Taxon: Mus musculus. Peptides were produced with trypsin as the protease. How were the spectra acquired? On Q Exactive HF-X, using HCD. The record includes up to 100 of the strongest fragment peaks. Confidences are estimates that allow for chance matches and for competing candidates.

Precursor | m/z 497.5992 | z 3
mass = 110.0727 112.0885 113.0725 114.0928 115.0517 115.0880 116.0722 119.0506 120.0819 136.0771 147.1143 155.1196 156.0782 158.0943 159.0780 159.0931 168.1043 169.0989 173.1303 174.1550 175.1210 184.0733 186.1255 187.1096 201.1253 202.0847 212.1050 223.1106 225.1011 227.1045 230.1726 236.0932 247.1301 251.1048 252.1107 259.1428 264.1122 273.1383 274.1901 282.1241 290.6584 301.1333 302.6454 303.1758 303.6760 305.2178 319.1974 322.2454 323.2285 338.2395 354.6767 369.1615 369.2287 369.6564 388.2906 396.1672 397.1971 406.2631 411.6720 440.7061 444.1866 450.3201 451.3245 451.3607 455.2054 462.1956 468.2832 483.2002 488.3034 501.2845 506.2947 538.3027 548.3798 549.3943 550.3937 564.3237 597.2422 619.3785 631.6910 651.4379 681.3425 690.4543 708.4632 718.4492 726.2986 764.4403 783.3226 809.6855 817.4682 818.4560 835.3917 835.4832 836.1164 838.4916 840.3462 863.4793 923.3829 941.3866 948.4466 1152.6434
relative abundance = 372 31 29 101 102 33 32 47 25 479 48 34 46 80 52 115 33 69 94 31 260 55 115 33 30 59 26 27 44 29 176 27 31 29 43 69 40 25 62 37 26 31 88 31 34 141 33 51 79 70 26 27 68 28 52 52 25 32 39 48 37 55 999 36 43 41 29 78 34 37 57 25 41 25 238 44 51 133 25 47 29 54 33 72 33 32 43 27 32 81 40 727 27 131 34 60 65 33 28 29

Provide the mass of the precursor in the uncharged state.
It comes to 1489.776 Da, via (m/z − 1.00728) × 3.

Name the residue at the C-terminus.
K, that is, lysine.

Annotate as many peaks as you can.
451.3245 y1 +K[+304.2071]; 550.3937 y2 +V; 651.4379 y3 +T; 708.4632 y4 +G; 115.0517 b2 +GG; 202.0847 b3 +S; 483.2002 b6 +GSH; 597.2422 b7 +N; 783.3226 b8 +W; 840.3462 b9 +G; 941.3866 b10 +T; 690.4543 y4-H2O; 564.3237 y7-H2O^2; 184.0733 b3-H2O; 411.6720 b9-H2O^2; 923.3829 b10-H2O; 462.1956 b10-H2O^2; 455.2054 a6; 264.1122 int. GSH-H2O; 282.1241 int. GSH; 396.1672 int. GSHN; 110.0727 imm H; 159.0931 imm W; 305.2178 whole tag

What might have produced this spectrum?
GGSGSHNWGTVK[+304.2071]
Match confidence: confident

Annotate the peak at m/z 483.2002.
m/z 483.2002 = b6; the first 6 residues (GGSGSH), charge 1+.

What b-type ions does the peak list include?
b2, b3, b6, b7, b8, b9 and b10.

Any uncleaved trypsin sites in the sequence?
No missed cleavages.